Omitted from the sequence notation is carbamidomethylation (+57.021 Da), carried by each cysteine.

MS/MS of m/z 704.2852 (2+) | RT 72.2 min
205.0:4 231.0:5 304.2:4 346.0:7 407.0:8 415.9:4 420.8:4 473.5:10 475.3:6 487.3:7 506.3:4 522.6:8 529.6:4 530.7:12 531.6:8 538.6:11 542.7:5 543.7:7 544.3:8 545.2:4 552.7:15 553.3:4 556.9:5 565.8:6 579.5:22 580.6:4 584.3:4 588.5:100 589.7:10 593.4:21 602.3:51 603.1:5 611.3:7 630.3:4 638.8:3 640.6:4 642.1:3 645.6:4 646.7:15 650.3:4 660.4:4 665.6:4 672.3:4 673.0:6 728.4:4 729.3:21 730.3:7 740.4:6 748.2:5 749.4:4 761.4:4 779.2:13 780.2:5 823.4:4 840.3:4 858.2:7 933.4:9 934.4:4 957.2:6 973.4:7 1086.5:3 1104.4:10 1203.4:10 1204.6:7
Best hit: DDDEGKHCFVW
Certainty: 0.99
Elemental formula: C61H82N16O21S | Monoisotopic mass: 1406.5561 Da | Share of listed intensity explained: 35% | Cleavages seen: 9 of 10 | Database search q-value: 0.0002 | From protein: Eukaryotic translation initiation factor 3 subunit B (SPAC25G10.08, Q10425) | Protein's organism: Schizosaccharomyces pombe
Annotated peaks:
205.0 → y1
231.0 → b2
304.2 → y2
346.0 → b3
522.6 → y8-H2O(2+)
552.7 → b9(2+)
593.4 → b10-H2O(2+) or y4-H2O
602.3 → b10(2+)
611.3 → y4
642.1 → b6-H2O
646.7 → y10(2+)
748.2 → y5
779.2 → b7-H2O
933.4 → y7
934.4 → y7 iso1
957.2 → b8
1104.4 → b9
1203.4 → b10
1204.6 → b10 iso1

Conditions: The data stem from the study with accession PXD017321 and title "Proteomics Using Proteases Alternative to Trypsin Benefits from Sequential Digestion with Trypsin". The sample was taken from Schizosaccharomyces pombe OY26. Recorded for this sample: strain: oy26; material: whole cell lysate; extract: in-gel digest with AspN. Enzymatic digestion was performed using Asp-N. Setup: LTQ Orbitrap Elite, CID. Fragments were measured at unit resolution, so match them within 0.5 m/z.